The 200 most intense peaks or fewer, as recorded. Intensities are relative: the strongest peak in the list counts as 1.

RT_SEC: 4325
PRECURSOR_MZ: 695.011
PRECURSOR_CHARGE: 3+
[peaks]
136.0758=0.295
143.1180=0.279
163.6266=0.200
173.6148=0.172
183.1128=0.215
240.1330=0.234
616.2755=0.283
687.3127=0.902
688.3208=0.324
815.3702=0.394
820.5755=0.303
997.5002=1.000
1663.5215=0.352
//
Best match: [Carbamidomethyl]-IMAENAAGISAPSATSPFYK
Confidence: 40%
Assigned peaks: 136.08 -> imm. Y; 143.12 -> a1; 616.28 -> b5; 687.31 -> b6; 688.32 -> b6 iso1; 815.37 -> b8; 997.50 -> y9

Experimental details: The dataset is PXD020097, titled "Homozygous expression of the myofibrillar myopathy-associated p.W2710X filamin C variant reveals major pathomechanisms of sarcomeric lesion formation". The specimen is from Mus musculus. Recorded for this sample: material: soleus muscle fiber sarcoplasm, laser-microdissected; extract: tryptic digest. Proteolysis was carried out with trypsin. Acquisition was done on Q Exactive.